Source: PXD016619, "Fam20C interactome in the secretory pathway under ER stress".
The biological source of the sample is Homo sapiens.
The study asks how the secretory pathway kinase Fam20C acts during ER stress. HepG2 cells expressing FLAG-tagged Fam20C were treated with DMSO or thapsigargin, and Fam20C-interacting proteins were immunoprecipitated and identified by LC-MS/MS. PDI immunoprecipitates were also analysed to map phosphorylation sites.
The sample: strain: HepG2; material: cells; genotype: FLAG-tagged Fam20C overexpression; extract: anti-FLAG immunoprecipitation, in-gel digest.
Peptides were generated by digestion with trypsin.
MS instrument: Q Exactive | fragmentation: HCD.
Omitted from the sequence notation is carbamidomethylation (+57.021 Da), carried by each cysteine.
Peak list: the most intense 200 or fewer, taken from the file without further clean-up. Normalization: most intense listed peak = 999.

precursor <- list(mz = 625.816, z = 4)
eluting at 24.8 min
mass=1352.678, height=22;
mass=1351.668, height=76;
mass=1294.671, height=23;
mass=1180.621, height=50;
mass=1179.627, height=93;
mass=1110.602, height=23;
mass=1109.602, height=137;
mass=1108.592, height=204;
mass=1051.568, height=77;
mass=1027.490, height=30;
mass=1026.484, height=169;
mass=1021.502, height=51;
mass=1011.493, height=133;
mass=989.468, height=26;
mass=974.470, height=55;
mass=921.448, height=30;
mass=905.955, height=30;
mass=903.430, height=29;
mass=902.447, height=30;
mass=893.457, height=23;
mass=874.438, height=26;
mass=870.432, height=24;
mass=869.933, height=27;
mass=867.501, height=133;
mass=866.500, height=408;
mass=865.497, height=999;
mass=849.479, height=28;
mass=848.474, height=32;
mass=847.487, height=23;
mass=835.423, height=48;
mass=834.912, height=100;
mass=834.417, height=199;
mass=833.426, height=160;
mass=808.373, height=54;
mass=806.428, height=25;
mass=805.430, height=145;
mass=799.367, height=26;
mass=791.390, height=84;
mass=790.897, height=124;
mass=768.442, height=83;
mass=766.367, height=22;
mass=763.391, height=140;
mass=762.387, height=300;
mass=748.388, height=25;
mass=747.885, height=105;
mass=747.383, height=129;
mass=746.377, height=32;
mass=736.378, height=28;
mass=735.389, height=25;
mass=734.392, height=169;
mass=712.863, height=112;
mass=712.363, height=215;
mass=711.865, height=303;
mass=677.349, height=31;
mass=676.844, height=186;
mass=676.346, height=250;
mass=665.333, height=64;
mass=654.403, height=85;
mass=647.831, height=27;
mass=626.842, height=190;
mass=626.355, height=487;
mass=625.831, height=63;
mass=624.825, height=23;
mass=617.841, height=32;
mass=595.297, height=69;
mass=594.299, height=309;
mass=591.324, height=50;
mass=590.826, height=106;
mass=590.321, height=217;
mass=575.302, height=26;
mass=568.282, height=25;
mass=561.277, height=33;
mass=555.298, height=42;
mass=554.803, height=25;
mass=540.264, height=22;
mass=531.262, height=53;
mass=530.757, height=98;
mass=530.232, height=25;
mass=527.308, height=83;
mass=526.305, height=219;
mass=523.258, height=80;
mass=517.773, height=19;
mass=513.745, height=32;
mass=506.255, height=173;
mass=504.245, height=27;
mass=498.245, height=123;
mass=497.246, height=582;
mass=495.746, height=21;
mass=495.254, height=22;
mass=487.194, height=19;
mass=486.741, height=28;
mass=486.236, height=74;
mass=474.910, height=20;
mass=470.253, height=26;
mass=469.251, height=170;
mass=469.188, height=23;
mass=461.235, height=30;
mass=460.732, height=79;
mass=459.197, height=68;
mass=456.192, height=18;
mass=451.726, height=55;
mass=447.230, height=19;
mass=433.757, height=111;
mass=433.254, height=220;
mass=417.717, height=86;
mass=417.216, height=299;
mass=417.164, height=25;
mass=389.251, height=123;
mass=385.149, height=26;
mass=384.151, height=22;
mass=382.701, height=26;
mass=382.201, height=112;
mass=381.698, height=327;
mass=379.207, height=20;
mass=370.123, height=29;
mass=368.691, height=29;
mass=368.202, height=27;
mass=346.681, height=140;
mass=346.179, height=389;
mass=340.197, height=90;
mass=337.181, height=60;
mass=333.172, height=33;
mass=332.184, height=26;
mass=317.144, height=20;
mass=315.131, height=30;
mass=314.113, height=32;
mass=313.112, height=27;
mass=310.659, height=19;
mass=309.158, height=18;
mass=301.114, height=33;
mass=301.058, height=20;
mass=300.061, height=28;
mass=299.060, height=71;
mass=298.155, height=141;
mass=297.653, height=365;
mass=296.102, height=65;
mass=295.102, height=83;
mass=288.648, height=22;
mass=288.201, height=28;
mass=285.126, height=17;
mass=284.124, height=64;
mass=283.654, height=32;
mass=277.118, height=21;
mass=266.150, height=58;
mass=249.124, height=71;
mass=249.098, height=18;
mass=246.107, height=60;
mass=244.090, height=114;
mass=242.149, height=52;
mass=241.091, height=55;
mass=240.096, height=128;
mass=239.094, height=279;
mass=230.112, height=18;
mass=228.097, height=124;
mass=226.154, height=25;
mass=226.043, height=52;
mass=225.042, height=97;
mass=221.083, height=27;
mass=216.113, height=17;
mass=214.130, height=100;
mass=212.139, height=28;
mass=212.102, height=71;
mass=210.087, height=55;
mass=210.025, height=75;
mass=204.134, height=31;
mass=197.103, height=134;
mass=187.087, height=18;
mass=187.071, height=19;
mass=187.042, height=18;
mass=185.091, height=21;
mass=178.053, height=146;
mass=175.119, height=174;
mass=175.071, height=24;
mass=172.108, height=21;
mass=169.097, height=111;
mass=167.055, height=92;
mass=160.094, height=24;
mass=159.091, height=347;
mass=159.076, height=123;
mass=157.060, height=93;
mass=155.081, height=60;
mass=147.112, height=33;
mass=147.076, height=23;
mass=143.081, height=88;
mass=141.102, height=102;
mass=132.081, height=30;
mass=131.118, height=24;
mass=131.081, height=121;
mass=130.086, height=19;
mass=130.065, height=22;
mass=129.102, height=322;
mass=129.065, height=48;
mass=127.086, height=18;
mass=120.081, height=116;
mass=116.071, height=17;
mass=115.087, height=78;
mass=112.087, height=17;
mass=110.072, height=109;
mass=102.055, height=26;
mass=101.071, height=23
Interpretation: GRPGEPPAASSAAGDAGWPNKHTLR
How sure: 0.99
Modified residues: none; Calculated monoisotopic mass: 2499.2367 Da; Share of listed intensity explained: 71%; Cleavages seen: 22 of 24; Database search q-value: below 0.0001; Neutral mass: 2499.235 Da
Fragment assignments:
mz,ion
175.12,y1
288.20,y2
389.25,y3
526.31,y4
654.40,y5
768.44,y6
865.50,y7
433.25,y7^2
1051.57,y8
1108.59,y9
554.80,y9^2
1179.63,y10
590.32,y10^2
1294.67,y11
647.83,y11^2
676.35,y12^2
711.87,y13^2
474.91,y13^3
747.38,y14^2
790.90,y15^2
834.42,y16^2
869.93,y17^2
214.13,b2
368.20,b4
497.25,b5
249.12,b5^2
594.30,b6
297.65,b6^2
346.18,b7^2
762.39,b8
381.70,b8^2
833.43,b9
417.22,b9^2
460.73,b10^2
504.25,b11^2
847.49,y7-18
848.47,y7-17
197.10,b2-17
288.65,b6-18^2
902.45,b10-18
903.43,b10-17
451.73,b10-18^2
530.76,b12-18^2
469.25,a5
734.39,a8
805.43,a9
101.07,internal-AG-28
115.09,internal-AA-28
127.09,internal-PG-28
129.07,internal-AG
131.08,internal-AS-28
141.10,internal-PA-28
143.08,internal-AA
147.08,internal-SS-28
155.08,internal-PG
157.06,internal-SS-18
159.08,internal-AS
169.10,internal-PA
175.07,internal-SS
187.07,internal-GE
212.10,internal-PN
228.10,internal-ASS-18
230.11,internal-AAS
244.09,internal-AGD
246.11,internal-ASS
266.15,internal-PPA
284.12,internal-PGE
301.11,internal-GDAG
315.13,internal-AAGD
317.14,internal-AASS
340.20,internal-PNK
102.06,immonium E
110.07,immonium H
112.09,immonium R-17
159.09,immonium W
160.09,immonium W iso1
285.13,internal-PGE iso1
298.16,b6^2 iso1
346.68,b7^2 iso1
382.20,b8^2 iso1
382.70,b8^2 iso2
417.72,b9^2 iso1
433.76,y7^2 iso1
461.24,b10^2 iso1
470.25,a5 iso1
498.25,b5 iso1
527.31,y4 iso1
531.26,b12-18^2 iso1
590.83,y10^2 iso1
591.32,y10^2 iso2
595.30,b6 iso1
676.84,y12^2 iso1
677.35,y12^2 iso2
712.36,y13^2 iso1
712.86,y13^2 iso2
735.39,a8 iso1
747.89,y14^2 iso1
748.39,y14^2 iso2
763.39,b8 iso1
806.43,a9 iso1
834.91,y16^2 iso1
849.48,y7-17 iso1
866.50,y7 iso1
867.50,y7 iso2
870.43,y17^2 iso1
1109.60,y9 iso1
1110.60,y9 iso2
1180.62,y10 iso1